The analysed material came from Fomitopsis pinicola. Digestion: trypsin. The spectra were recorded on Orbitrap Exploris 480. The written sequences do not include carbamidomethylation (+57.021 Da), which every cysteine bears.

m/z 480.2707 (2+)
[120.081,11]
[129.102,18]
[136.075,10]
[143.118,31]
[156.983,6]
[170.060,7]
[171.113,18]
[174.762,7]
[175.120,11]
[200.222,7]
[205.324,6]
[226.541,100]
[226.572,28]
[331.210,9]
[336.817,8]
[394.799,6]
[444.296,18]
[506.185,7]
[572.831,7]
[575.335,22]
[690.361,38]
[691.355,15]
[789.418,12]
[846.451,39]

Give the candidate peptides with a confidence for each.
LGVDMLVGR 99%

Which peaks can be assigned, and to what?
846.45: y8, 690.36: y6, 143.12: a2, 575.34: y5, 171.11: b2, 444.30: y4, 175.12: y1, 331.21: y3

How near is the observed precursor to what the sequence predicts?
We calculate m/z 480.2708, so the error is -0.1 ppm.

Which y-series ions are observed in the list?
y1, y3, y4, y5, y6 and y8.

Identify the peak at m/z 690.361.
The ion y6 accounts for m/z 690.361: the last 6 residues (DMLVGR), charge 1+.